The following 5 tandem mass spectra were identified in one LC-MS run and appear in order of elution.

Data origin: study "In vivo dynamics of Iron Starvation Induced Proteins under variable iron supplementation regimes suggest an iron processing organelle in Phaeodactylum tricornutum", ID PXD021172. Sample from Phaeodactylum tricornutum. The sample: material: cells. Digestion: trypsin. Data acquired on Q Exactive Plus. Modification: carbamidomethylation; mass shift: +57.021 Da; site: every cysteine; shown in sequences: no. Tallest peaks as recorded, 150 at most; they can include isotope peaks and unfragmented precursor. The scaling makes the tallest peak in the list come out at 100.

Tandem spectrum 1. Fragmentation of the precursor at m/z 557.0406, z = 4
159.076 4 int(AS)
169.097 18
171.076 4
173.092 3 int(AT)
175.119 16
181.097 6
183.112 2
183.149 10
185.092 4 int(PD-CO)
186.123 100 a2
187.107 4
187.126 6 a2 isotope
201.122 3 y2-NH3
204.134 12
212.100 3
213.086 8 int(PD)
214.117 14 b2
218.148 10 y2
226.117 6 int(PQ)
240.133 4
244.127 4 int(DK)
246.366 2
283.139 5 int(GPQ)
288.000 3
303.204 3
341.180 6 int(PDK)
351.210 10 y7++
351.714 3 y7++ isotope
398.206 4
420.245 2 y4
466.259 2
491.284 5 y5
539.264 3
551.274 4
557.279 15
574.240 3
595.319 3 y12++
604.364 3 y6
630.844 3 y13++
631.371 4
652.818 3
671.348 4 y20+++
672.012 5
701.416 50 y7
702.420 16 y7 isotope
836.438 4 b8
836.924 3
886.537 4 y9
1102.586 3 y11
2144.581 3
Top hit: NVPDKGPQEASTDGKPIATTAK (very likely, 90%)
PTMs: none
Calculated mass: 2224.1335 Da
Stretches of unproven order: N1-V2, P3-Q8, T12-D13, G14-K15, A21-K22

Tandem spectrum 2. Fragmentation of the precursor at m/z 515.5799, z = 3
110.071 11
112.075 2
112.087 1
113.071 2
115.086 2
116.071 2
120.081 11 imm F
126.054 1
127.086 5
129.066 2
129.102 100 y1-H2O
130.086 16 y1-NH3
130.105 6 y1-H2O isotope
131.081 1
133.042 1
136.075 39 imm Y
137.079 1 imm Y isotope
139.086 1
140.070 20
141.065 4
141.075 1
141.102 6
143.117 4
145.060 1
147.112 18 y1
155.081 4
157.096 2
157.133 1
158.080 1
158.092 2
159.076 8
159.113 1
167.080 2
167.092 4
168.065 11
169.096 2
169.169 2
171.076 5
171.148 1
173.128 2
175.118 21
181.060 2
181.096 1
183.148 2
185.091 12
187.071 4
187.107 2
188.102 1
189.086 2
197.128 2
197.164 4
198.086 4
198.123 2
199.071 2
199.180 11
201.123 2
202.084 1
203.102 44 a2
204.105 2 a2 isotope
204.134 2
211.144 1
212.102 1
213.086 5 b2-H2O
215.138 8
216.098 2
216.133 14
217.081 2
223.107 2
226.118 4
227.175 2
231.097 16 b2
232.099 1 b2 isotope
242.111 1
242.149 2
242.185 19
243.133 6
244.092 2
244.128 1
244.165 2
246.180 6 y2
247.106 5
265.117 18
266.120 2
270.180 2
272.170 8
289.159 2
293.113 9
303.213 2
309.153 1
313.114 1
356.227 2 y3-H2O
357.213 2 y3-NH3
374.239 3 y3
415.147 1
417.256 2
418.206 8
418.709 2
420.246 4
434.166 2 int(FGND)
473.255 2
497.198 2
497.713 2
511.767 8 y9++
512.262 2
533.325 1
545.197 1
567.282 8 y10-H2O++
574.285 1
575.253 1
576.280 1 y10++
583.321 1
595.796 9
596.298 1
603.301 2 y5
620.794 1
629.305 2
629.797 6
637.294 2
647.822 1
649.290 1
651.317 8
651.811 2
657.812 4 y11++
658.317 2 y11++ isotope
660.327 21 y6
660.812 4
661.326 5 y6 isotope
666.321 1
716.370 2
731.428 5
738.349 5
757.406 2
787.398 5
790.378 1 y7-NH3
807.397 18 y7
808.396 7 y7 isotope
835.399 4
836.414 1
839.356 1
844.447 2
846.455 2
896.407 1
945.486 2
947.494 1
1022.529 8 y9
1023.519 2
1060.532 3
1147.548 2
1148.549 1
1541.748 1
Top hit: TEYESKFGNDQVK (near certain, 99%)
PTMs: none
Calculated mass: 1543.7155 Da
Stretches of unproven order: T1-E2, S5-K6, N9-D10

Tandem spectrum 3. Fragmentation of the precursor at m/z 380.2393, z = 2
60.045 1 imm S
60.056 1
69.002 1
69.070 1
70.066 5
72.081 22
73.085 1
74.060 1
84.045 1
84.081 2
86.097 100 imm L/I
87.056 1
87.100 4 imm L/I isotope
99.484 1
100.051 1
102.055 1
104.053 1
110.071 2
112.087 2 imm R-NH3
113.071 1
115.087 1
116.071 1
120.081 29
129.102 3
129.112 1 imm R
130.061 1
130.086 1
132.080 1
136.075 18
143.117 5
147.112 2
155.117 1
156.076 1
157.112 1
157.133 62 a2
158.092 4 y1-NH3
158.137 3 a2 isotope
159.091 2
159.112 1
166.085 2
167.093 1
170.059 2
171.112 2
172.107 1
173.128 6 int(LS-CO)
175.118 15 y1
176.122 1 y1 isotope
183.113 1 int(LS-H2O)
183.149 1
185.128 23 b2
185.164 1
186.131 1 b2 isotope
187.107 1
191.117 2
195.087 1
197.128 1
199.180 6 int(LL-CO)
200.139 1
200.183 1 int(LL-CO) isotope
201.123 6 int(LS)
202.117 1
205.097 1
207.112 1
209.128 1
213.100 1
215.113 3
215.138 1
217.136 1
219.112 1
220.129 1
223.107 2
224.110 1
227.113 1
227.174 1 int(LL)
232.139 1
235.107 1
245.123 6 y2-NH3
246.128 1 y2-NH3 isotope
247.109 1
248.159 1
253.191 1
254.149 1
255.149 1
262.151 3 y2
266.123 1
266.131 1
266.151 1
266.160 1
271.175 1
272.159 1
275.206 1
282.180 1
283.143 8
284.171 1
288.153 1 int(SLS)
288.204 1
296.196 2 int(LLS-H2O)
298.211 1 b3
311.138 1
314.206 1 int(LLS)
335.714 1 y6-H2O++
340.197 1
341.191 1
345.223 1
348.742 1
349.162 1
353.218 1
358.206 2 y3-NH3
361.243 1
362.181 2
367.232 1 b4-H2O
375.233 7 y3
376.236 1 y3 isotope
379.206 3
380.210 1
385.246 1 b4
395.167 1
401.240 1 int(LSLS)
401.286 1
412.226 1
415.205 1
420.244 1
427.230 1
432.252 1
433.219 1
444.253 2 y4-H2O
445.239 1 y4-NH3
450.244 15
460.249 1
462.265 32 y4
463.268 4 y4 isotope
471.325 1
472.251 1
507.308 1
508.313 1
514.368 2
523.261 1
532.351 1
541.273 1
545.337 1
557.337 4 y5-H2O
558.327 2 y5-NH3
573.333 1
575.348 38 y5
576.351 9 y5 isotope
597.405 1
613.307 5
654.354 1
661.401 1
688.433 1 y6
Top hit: ALLSLSR (near certain, 99%)
PTMs: none
Calculated mass: 758.4650 Da
Stretches of unproven order: none
Likely co-fragmented peptide: VALSLLEAGHK (3+, m/z 379.89): y1 147.112, b2 171.112, y2 284.171, y3 341.191, y4 412.226, y5 541.273, y6 654.354

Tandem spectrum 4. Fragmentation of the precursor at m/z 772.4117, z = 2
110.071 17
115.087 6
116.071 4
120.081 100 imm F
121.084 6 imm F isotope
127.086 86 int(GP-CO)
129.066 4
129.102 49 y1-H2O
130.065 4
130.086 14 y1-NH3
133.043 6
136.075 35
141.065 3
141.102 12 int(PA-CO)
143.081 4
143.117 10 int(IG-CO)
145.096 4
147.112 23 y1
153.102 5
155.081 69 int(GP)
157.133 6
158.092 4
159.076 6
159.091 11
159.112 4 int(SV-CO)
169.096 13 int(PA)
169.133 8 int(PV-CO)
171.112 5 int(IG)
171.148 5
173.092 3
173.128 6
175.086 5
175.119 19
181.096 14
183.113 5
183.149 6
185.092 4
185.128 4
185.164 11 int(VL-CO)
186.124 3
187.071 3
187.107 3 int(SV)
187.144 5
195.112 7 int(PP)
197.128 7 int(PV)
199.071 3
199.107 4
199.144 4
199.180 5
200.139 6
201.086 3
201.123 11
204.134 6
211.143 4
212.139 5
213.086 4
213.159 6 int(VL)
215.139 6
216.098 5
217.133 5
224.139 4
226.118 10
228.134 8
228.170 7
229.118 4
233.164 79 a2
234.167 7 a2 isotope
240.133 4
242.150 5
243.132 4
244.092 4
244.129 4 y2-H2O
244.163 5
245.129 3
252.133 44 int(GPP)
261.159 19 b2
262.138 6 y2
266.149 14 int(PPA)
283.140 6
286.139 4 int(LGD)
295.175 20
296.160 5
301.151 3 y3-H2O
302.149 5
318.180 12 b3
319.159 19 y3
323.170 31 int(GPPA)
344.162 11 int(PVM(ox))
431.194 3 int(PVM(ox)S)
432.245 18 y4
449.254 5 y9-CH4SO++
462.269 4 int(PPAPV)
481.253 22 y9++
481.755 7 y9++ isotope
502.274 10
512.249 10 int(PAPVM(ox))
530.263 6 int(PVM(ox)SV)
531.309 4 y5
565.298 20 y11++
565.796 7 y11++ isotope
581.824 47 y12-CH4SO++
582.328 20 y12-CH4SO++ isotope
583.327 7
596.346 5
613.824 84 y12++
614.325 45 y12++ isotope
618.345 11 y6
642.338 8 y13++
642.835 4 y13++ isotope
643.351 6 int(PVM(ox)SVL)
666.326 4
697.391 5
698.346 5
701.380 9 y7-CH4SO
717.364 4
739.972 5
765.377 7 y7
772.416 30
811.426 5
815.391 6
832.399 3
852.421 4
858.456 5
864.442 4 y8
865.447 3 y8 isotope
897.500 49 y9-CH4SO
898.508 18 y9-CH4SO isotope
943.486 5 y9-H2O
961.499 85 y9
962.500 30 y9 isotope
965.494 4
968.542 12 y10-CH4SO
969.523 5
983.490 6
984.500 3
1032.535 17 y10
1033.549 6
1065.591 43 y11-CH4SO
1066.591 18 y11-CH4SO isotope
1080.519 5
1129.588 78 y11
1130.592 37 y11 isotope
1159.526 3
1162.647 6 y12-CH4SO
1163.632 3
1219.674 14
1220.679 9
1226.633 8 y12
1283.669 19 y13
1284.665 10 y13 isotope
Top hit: FIGPPAPVM(ox)SVLGDK (near certain, 99%)
PTMs: oxidation on M9
Calculated mass: 1542.8116 Da
Stretches of unproven order: F1-I2

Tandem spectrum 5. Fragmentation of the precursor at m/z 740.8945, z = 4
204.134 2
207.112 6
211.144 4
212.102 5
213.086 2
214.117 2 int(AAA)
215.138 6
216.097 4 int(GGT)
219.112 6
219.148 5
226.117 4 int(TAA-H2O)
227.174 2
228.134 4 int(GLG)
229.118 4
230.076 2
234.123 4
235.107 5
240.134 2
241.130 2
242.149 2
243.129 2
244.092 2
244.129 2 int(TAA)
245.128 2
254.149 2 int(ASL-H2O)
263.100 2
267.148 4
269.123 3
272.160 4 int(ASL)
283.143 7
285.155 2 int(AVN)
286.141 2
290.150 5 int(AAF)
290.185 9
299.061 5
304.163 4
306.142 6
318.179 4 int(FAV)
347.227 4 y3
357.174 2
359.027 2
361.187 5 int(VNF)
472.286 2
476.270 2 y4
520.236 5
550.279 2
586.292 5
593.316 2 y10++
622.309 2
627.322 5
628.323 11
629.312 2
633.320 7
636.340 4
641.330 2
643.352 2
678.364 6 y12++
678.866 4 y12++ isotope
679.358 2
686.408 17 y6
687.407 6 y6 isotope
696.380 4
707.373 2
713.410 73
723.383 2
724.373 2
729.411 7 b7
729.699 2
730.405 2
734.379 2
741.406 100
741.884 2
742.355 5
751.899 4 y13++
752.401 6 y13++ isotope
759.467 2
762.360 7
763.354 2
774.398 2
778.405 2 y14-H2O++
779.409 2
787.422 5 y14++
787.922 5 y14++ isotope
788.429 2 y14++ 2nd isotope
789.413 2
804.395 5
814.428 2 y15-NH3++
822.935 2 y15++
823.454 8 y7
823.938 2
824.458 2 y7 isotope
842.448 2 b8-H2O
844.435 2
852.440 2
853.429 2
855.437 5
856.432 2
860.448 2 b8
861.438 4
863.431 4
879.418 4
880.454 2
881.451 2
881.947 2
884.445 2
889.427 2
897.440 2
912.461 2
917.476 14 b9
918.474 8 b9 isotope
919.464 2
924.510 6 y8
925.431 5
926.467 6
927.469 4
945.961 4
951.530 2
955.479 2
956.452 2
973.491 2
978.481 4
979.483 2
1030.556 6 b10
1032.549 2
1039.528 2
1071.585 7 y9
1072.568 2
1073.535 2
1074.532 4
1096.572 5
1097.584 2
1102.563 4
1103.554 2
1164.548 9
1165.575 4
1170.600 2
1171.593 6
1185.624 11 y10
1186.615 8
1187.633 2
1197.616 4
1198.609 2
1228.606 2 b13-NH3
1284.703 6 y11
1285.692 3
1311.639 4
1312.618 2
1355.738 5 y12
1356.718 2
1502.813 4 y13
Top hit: KASLLESMGLGGTAAAFAVNFTHPIETVK (near certain, 99%)
PTMs: none
Calculated mass: 2959.5477 Da
Stretches of unproven order: K1-S7, G11-A14, P24-I25, T27-K29